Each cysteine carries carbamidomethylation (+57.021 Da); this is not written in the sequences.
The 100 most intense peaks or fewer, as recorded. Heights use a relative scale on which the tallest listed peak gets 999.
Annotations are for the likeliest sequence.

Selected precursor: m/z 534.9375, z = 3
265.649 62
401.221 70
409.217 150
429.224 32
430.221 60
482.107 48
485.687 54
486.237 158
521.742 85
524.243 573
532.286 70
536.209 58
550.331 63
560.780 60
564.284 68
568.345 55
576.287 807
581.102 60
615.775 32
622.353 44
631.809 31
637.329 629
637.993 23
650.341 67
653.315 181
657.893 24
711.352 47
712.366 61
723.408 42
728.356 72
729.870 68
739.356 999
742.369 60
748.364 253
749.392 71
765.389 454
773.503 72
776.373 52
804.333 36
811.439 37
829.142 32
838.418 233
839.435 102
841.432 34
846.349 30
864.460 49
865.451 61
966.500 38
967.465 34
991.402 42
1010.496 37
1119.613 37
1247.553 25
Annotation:
409.217 → y(3) +FSR
524.243 → y(4) +D
637.329 → y(5) +I
765.389 → y(6) +Q
864.460 → y(7) +V
429.224 → b(4)
576.287 → b(5) +F
739.356 → b(6) +Y
838.418 → b(7) +V
748.364 → y(6)-NH3
1010.496 → y(8)-NH3
711.352 → a(6)
Best match: RGQSFYVQIDFSR
Match probability: 99%
Modifications: none
Formula: C72H107N21O21
Calculated monoisotopic mass: 1601.7950 Da
Error: -2.7 ppm
Backbone bonds with an ion: 7 of 12
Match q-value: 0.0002
Source protein: Coagulation factor XIII A chain (F13A1, P00488)
Protein positions: 79-91
Organism: Homo sapiens
Neutral mass: 1601.791 Da

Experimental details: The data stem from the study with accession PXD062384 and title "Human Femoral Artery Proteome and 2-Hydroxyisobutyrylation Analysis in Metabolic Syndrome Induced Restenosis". Sampled organism(s): Homo sapiens. The sample was digested using trypsin. Instrument: timsTOF Pro. The software merged each recognised isotope cluster into one peak at charge 1.